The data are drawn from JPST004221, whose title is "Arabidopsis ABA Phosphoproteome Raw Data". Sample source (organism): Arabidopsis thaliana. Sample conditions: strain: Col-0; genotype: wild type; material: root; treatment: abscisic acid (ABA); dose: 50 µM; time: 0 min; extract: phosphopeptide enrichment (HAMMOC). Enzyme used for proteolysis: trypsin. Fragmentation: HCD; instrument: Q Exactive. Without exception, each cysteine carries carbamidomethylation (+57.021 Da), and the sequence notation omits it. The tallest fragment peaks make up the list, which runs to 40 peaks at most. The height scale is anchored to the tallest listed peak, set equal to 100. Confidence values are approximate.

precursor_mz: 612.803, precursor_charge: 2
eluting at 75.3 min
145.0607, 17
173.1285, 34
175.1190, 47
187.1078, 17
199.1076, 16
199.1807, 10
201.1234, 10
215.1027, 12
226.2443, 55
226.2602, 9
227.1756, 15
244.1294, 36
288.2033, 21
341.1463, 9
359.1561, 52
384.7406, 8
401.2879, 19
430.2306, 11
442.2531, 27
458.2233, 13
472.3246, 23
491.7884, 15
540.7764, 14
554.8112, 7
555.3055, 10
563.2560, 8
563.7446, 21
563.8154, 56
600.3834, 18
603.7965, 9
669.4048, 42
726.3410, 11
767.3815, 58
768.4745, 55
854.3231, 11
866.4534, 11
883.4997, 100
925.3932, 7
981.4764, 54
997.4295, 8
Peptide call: SGVDVS[Phospho]QALIR
How sure: 99%
Close rivals: none close
Calculated mass: 1223.5911 Da | Intensity explained: 80% | Backbone bonds with an ion: 9 of 10 | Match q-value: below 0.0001 | Measured neutral mass: 1223.591 Da | Stretches of unproven order: S1-G2
Ions assigned: [(883.4997, "y8-H3PO4"), (767.3815, "y6"), (563.8154, "precursor-H3PO4²⁺"), (768.4745, "y7-H3PO4"), (981.4764, "y8"), (359.1561, "b4"), (175.1190, "y1"), (669.4048, "y6-H3PO4"), (244.1294, "b3"), (442.2531, "y8-H3PO4²⁺"), (472.3246, "y4"), (288.2033, "y2"), (401.2879, "y3"), (600.3834, "y5"), (187.1078, "VD-CO internal"), (145.0607, "b2"), (227.1756, "LI internal"), (491.7884, "y9-H3PO4²⁺"), (540.7764, "y9²⁺"), (458.2233, "b5"), (215.1027, "VD internal"), (726.3410, "b8-H3PO4"), (866.4534, "y7"), (430.2306, "a5"), (199.1807, "LI-CO internal"), (341.1463, "b4-H2O"), (603.7965, "precursor-H2O²⁺"), (384.7406, "y7-H3PO4²⁺")]